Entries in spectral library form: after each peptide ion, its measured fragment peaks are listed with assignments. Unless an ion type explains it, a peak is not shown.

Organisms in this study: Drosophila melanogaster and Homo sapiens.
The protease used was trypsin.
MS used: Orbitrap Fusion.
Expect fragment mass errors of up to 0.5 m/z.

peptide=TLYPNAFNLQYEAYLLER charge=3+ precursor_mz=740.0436
'120.13','217' = F immonium
'136.17','999' = Y immonium
'175.19','216' = y1
'187.16','749' = a2
'215.17','563' = b2
'304.19','165' = y2
'378.22','147' = b3
'417.29','297' = y3
'530.29','348' = y4
'531.30','121' = y4 iso1
'640.39','246' = y10-H2O^2
'660.27','169' = b6
'693.34','496' = y5
'694.32','210' = y5 iso1
'764.38','699' = y6
'765.40','284' = y6 iso1
'893.39','612' = y7
'894.39','327' = y7 iso1
'904.37','135' = b8-NH3
'912.45','199' = y15-NH3^2 or y15-H2O^2
'921.31','301' = b8 or y15^2
'1056.44','832' = y8
'1057.44','545' = y8 iso1
'1184.48','197' = y9
'1185.46','157' = y9 iso1
Est. probability: 0.99

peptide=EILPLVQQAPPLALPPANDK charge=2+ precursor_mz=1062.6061
'215.08','61' = a2
'243.03','71' = b2
'328.07','59' = a3
'356.15','48' = b3
'453.15','48' = b4
'544.16','88' = y5
'566.28','149' = b5
'623.16','67' = y6-H2O
'637.20','166' = a6
'641.19','999' = y6
'642.18','362' = y6 iso1
'665.27','79' = b6
'754.33','88' = y7
'825.27','45' = y8
'885.15','132' = y17^2
'992.35','112' = b9
'993.37','55' = b9 iso1
'1132.42','435' = y11
'1133.43','350' = y11 iso1
'1203.49','79' = y12
'1204.47','60' = y12 iso1
Est. probability: 0.99